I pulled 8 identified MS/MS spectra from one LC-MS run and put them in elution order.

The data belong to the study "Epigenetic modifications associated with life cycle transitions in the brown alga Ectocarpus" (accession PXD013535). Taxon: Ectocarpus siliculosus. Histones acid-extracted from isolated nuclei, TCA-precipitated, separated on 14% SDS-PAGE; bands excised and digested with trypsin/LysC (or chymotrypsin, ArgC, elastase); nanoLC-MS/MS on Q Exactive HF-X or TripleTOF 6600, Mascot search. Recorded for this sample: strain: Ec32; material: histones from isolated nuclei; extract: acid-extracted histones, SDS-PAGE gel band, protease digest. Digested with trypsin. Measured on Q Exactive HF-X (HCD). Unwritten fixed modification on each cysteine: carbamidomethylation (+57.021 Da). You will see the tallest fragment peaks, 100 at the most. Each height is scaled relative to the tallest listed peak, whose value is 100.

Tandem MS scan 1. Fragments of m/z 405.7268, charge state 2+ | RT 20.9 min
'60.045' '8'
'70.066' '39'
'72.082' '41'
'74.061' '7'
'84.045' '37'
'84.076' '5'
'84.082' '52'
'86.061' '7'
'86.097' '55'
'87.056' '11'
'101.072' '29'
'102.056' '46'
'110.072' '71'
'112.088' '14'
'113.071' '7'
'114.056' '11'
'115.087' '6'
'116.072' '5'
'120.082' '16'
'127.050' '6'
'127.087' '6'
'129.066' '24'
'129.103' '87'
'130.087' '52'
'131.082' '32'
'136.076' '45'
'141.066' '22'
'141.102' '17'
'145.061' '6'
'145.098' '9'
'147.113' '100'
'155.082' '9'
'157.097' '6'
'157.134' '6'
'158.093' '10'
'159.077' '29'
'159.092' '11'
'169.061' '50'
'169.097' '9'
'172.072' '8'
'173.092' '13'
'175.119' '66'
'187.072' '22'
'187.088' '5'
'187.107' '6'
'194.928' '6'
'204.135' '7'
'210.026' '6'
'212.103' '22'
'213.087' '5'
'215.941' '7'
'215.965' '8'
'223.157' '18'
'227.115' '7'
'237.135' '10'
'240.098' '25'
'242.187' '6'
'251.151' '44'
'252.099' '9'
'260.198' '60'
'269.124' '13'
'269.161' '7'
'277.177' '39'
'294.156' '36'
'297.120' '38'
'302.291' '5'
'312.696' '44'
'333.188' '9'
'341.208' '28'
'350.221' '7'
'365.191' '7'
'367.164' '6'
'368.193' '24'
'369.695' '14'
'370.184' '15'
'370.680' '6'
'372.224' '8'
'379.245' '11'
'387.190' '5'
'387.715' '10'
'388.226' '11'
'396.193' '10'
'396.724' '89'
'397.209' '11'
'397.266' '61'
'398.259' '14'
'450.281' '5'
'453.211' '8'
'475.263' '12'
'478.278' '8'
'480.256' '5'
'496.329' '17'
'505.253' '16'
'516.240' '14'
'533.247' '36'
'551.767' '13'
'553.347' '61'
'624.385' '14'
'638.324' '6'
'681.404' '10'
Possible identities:
1. EGAGVHLK (confidence 0.98)
Formula: C35H59N11O11; Theoretical neutral mass: 809.4396 Da; Protein: Glyceraldehyde-3-phosphate dehydrogenase (Esi_0378_0002, D7FZL5); Species: Ectocarpus siliculosus; Order not fixed by the main ion series: V5-H6
Marked peaks:
y1 147.113
parent-H2O++ 396.724
y1-H2O 129.103
imm H 110.072
y5 553.347
y2 260.198
imm L/I 86.097
imm K-NH3 84.082
y1-NH3 130.087
b2-H2O 169.061
a1 102.056
y6++ 312.696
int. HL 251.151
imm V 72.082
y5++ 277.177
b4-H2O 297.120
imm E-H2O 84.045
int. GVH 294.156
b6-H2O 533.247
a2 159.077
int. GA-CO 101.072
y7++ 341.208
b3-H2O 240.098
int. GA 129.066
b2 187.072
int. HL-CO 223.157
y4 496.329
y6 624.385
y3-H2O 379.245
b5-H2O 396.193
y7 681.404
int. VH 237.135
int. AGVH 365.191
int. VHL 350.221
y2-H2O 242.187
int. GV 157.097

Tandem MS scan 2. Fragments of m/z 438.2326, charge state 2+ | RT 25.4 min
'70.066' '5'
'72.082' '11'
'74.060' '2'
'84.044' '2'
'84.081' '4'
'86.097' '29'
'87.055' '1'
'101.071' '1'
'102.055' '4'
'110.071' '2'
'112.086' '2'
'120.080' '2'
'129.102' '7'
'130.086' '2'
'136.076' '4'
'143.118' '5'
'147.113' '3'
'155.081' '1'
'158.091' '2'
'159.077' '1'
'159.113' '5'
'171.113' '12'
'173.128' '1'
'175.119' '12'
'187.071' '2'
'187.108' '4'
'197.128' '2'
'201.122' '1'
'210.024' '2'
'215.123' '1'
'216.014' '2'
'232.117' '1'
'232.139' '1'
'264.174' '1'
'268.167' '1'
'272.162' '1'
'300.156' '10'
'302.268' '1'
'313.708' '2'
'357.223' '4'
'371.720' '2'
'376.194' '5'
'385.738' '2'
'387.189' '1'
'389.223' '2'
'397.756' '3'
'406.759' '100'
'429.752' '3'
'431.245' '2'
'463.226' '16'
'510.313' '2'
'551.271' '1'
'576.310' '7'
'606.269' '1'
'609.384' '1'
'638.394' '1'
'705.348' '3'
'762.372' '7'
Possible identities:
1. IGEISGSGR (confidence 0.99)
Formula: C35H62N12O14; Theoretical neutral mass: 874.4508 Da; Protein: Large ribosomal subunit protein uL4m (Esi_0113_0023, D8LD33); Species: Ectocarpus siliculosus; Order not fixed by the main ion series: G6-S7
Marked peaks:
imm L/I 86.097
y5 463.226
y1 175.119
b2 171.113
b3 300.156
y8 762.372
y6 576.310
y4 376.194
a2 143.118
imm E 102.055
y7 705.348
imm E-H2O 84.044
imm R-NH3 112.086
y1-NH3 158.091
y5++ 232.117
a3 272.162
int. GEIS 387.189
y2 232.139

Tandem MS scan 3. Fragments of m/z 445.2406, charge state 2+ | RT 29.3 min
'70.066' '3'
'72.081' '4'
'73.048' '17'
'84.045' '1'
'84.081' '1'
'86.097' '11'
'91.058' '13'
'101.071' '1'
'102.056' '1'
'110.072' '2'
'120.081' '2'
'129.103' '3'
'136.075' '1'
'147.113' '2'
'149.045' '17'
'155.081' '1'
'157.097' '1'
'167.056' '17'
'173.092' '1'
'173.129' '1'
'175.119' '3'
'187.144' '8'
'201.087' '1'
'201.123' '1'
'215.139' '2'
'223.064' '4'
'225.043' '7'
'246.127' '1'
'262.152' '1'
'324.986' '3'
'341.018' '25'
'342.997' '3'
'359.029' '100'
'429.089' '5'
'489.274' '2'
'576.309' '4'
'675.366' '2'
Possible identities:
1. EALSNISR (confidence 0.90)
Formula: C36H64N12O14; Theoretical neutral mass: 888.4665 Da; Protein: Uncharacterized protein (Esi_0210_0032, D8LIB9); Species: Ectocarpus siliculosus; Order not fixed by the main ion series: E1-A2, N5-I6
Marked peaks:
imm L/I 86.097
y5 576.309
y1 175.119
y4 489.274
a2 173.092
y2 262.152
a1 102.056
b2 201.087
imm E-H2O 84.045

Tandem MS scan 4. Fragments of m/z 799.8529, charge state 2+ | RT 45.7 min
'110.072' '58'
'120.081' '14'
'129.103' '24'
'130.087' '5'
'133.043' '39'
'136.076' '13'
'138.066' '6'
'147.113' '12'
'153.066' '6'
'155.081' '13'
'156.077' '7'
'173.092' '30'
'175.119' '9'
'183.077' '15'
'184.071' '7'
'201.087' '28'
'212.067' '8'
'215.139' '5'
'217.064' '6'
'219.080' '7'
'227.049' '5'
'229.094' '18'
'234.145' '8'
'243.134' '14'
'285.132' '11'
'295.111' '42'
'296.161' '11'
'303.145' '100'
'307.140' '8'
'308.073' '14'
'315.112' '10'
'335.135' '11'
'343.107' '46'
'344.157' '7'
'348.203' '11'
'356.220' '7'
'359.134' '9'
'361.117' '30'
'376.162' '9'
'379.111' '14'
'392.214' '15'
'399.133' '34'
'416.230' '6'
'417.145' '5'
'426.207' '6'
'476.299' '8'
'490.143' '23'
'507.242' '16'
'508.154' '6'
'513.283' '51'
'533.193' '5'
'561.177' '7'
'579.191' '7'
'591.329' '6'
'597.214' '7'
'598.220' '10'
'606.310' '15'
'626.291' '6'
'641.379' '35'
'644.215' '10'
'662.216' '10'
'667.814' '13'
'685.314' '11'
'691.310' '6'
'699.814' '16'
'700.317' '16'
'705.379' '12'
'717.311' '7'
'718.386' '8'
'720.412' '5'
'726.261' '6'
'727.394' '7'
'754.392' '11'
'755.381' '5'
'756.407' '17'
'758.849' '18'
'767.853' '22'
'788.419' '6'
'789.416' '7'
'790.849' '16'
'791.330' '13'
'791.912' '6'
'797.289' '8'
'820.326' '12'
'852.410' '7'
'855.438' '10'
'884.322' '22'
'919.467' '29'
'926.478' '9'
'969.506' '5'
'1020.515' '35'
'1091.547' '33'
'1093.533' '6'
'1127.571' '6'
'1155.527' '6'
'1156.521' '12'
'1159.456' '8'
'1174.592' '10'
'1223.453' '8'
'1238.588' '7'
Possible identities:
1. EACM[Oxidation]ATYDKPIHF (confidence 0.99)
Formula: C70H103N17O22S2; Theoretical neutral mass: 1597.6905 Da; Protein: Dihydrolipoyl dehydrogenase (GCSL, D8LBF4); Species: Ectocarpus siliculosus; Order not fixed by the main ion series: E1-A2
Marked peaks:
y2 303.145
imm H 110.072
y4 513.283
b3-H2O 343.107
imm C(cam) 133.043
y8 1020.515
y5 641.379
y9 1091.547
a2 173.092
b3 361.117
y7 919.467
b2 201.087
b4-H2O 490.143
parent-CH4SO++ 767.853
y6 756.407
parent-H2O++ 790.849
y11++ iso1 700.317
y11++ 699.814
b2-H2O 183.077
int. CM[Oxidation] 308.073
int. ACM[Oxidation] 379.111
imm F 120.081
y11-CH4SO++ 667.814
imm Y 136.076
int. PIH 348.203
y10-CH4SO 1174.592
int. KPIH 476.299
b5-H2O 561.177
b5 579.191
b12++ 717.311
int. M[Oxidation]A 219.080
y10 1238.588
b4 508.154
y3 416.230

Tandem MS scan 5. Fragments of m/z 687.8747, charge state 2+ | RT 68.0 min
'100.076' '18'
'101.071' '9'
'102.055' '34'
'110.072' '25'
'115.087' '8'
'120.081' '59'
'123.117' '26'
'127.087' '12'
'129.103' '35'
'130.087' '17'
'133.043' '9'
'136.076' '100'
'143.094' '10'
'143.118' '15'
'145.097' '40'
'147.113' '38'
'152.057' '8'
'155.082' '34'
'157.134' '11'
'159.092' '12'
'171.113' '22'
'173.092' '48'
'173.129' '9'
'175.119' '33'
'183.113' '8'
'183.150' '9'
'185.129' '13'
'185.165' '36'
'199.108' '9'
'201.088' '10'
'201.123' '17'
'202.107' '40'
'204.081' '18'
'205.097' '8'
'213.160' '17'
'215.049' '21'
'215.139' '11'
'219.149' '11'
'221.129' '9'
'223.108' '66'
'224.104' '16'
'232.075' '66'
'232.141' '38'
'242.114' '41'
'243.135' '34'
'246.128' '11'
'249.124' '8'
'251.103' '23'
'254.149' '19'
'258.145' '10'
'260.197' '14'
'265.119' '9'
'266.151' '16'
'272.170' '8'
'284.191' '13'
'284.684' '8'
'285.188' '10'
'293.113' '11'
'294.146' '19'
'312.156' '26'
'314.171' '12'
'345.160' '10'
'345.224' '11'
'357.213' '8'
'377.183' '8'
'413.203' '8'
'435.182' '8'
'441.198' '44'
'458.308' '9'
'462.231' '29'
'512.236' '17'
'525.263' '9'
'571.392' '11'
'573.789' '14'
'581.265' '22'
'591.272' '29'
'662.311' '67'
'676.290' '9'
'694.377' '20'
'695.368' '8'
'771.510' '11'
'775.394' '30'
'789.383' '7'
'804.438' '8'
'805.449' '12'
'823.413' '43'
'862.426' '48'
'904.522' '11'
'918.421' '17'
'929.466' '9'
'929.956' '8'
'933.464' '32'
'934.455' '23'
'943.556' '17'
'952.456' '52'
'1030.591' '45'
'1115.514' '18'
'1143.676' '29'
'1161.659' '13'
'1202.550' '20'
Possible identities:
1. ACLSGDTVLLIGR (confidence 0.90)
Formula: C58H103N17O19S; Theoretical neutral mass: 1373.7337 Da; Protein: Uncharacterized protein (Esi_0174_0005, D8LGL1); Species: Ectocarpus siliculosus; Order not fixed by the main ion series: A1-C2, G5-D6, T7-V8
Marked peaks:
b2 232.075
y10 1030.591
y2 232.141
y1 175.119
y11 1143.676
a2 204.081
y9 943.556
y3 345.224
y5 571.392
y7 771.510
b3 345.160
y4 458.308
imm C(cam) 133.043

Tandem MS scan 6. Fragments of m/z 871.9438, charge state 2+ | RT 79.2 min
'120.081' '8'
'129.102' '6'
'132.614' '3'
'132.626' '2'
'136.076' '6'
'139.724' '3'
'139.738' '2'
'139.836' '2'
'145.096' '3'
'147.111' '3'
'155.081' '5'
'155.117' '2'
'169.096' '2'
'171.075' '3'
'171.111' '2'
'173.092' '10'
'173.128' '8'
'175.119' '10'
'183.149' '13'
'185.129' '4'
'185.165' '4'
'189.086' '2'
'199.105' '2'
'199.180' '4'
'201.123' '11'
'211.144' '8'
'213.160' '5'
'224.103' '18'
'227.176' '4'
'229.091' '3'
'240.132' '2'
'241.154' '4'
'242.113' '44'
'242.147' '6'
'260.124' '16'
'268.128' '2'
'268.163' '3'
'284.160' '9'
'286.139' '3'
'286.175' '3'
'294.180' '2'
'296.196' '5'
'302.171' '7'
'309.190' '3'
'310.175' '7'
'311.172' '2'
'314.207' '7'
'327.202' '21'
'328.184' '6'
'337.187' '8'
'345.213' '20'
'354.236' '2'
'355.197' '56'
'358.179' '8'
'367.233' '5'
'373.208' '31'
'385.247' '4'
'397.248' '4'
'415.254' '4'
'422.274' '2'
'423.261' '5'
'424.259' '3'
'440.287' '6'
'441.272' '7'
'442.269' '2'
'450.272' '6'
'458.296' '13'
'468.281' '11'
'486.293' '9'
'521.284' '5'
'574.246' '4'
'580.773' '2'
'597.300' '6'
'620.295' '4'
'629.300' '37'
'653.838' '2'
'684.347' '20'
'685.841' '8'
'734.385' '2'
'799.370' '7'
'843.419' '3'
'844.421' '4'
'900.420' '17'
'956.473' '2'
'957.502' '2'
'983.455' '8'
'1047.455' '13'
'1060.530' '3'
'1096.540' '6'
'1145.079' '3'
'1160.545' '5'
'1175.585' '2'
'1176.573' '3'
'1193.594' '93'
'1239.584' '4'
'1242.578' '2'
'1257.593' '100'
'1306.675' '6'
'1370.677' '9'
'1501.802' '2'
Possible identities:
1. ATSLLPLM[Oxidation]TDYFAQR (confidence 0.99)
Formula: C78H123N19O24S; Theoretical neutral mass: 1741.8709 Da; Protein: N/a (Esi_0071_0117, D7G662); Species: Ectocarpus siliculosus; Order not fixed by the main ion series: A1-T2, F12-Q14
Marked peaks:
y10 1257.593
y10-CH4SO 1193.594
b4-H2O 355.197
b3-H2O 242.113
y10++ 629.300
b4 373.208
y5 684.347
a4 345.213
y7 900.420
b3 260.124
a5 458.296
int. LP-CO 183.149
y8 1047.455
int. SL 201.123
b5-H2O 468.281
b2 173.092
y1 175.119
int. TSL-H2O 284.160
b5 486.293
y11 1370.677
int. SL-CO 173.128
y8-CH4SO 983.455
y11++ 685.841
imm F 120.081
int. LP 211.144
int. PLM[Oxidation] 358.179
y6 799.370
int. SLL 314.207
int. TSL 302.171
y11-CH4SO 1306.675
y10-CH4SO++ 597.300
imm Y 136.076
y9-CH4SO 1096.540
b2-H2O 155.081
y4 521.284
int. SLL-H2O 296.196
y9 1160.545
y10-H2O++ 620.295
y10-H2O 1239.584
int. LL 227.176
int. TSLL 415.254
int. LL-CO 199.180
int. TS-H2O 171.075
a2 145.096
y9++ 580.773
y11-CH4SO++ 653.838
int. TS 189.086

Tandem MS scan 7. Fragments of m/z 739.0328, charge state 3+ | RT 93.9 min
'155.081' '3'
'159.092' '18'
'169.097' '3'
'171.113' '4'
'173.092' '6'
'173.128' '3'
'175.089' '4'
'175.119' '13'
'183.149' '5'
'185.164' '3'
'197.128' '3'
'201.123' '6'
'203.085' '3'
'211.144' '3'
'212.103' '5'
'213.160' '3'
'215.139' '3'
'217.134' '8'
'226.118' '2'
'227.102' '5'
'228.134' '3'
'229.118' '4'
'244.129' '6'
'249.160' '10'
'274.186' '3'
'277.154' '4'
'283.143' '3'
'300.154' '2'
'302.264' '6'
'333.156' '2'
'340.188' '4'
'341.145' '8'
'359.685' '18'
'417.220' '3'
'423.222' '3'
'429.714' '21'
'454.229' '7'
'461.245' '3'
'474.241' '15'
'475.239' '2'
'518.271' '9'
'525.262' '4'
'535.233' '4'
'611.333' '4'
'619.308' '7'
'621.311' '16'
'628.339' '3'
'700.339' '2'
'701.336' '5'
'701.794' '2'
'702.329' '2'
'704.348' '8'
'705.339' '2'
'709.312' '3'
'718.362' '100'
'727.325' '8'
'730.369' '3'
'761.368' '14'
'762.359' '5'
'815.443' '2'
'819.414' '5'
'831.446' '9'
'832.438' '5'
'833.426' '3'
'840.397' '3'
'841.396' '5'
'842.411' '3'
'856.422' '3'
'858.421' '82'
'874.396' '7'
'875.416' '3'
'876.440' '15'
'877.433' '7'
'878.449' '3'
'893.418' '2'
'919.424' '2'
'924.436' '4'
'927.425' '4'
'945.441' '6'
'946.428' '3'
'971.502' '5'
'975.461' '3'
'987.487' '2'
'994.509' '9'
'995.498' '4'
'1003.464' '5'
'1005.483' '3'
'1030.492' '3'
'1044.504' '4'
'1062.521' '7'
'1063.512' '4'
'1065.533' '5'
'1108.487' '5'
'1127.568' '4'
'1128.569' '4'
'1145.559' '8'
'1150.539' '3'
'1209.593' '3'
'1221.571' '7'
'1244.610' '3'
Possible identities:
1. LYPNEIASDFAYLPFGGGQR (confidence 0.99)
Formula: C103H147N25O30; Theoretical neutral mass: 2214.0746 Da; Protein: Cytochrome P450 (CYP97F4, D7G595); Species: Ectocarpus siliculosus; Order not fixed by the main ion series: L1-Y2, P3-I6, A7-D9, G17-Q19
Marked peaks:
y7 718.362
y7++ 359.685
y6 621.311
y5 474.241
y1 175.119
a2 249.160
y8 831.446
y9 994.509
int. PNE 341.145
b11 1221.571
int. PNEI 454.229
b9 1003.464
y7-NH3 701.336
b2 277.154
int. PNEIA 525.262
b6 730.369
y4 417.220
b10 1150.539

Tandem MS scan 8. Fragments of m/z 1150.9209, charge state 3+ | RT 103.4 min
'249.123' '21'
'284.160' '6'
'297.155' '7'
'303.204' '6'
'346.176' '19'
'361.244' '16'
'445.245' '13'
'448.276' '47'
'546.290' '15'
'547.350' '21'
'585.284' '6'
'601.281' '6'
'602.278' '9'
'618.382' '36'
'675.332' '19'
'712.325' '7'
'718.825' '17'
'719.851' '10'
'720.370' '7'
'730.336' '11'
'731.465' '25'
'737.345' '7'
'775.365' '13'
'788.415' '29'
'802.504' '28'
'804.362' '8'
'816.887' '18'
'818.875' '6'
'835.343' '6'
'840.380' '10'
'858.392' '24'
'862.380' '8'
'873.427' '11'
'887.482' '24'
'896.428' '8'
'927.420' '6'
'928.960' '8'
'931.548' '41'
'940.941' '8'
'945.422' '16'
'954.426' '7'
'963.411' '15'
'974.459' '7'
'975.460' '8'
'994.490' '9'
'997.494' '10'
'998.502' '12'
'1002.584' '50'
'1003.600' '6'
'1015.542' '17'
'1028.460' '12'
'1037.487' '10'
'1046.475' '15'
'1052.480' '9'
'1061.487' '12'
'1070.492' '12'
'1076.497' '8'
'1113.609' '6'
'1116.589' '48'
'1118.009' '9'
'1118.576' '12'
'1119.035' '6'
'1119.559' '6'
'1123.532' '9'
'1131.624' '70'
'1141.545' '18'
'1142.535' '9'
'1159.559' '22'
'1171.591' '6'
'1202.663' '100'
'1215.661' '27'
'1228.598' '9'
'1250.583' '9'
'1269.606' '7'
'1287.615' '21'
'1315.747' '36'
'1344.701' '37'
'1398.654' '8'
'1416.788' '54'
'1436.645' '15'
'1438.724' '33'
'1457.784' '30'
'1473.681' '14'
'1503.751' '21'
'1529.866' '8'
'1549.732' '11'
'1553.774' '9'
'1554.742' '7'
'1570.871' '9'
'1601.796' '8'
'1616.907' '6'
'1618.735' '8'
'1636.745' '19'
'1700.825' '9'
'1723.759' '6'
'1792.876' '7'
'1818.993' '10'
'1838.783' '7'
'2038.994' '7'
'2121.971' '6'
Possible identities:
1. TFPVPQAPHTGDGLFEGEIIEVTQVLENEGVK (confidence 0.90)
Formula: C155H240N38O51; Theoretical neutral mass: 3449.7355 Da; Protein: Uncharacterized protein (Esi_0041_0117, D8LMW4); Species: Ectocarpus siliculosus; Order not fixed by the main ion series: T1-F2, P5-E18, N28-E29, G30-K32
Marked peaks:
y10 1116.589
y12 1344.701
y13 1457.784
y7 788.415
y11 1215.661
y8 887.482
b2 249.123
y28++ 1503.751
b13-H2O 1287.615
b3 346.176
y6 675.332
y9 1015.542
y5 546.290
b4 445.245
b19++ 997.494
y14 1570.871
b18++ 940.941
int. PQA 297.155
y3 303.204